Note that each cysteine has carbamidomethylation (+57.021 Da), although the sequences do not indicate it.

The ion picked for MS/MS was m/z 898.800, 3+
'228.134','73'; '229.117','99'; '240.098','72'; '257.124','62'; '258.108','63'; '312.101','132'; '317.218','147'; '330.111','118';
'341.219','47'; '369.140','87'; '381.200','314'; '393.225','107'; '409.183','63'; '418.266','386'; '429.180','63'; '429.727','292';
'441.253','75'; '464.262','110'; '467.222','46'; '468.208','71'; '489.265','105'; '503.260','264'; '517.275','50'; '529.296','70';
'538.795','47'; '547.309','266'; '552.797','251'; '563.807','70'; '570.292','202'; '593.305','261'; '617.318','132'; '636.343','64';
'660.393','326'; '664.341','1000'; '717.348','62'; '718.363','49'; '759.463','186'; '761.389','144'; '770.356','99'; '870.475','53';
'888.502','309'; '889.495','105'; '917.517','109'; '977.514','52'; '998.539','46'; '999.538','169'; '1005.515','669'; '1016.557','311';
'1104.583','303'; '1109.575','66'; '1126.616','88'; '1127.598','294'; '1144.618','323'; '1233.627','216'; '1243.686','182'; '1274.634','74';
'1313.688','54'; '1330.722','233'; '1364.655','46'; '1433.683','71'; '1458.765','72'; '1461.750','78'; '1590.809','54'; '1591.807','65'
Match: AAIHAEAPPFVEMSVQQEVLETGIK
Assignment confidence: 99%
Alternatives: none in contention
Modified residues: none
Calculated mass: 2693.3735 Da
Share of listed intensity explained: 87%
Bonds covered: 20 of 24
Organism: Dreissena polymorpha
Measured neutral mass: 2693.378 Da
Order taken from the database: A1-H4, G23-I24
Peak labels:
228.134	VQ internal
229.117	VE internal
240.098	QE-18 internal
257.124	QQ internal
258.108	QE internal
317.218	y3
381.200	b8^2
393.225	b4
409.183	HAEA internal
418.266	y4
429.727	b9^2
441.253	PPFV internal
464.262	b5
503.260	b10^2
529.296	y5-18
547.309	y5
552.797	b11^2
563.807	y10-18^2
570.292	PPFVE internal
593.305	b6
617.318	b12^2
636.343	a7
660.393	y6
664.341	b7
717.348	b14-18^2
759.463	y7
761.389	b8
888.502	y8
977.514	a10
999.538	y9-17
1005.515	b10
1016.557	y9
1104.583	b11
1126.616	y10-18
1127.598	y10-17
1144.618	y10
1233.627	b12
1243.686	y11
1274.634	b24^2
1313.688	y12-17
1330.722	y12
1364.655	b13
1433.683	b14-18
1461.750	y13
1590.809	y14
1591.807	y14 isotope

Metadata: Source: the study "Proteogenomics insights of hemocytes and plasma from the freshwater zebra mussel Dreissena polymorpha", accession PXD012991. The sample was prepared from Dreissena polymorpha. Digestion of the proteins employed trypsin. Measurements were performed with Q Exactive as the instrument.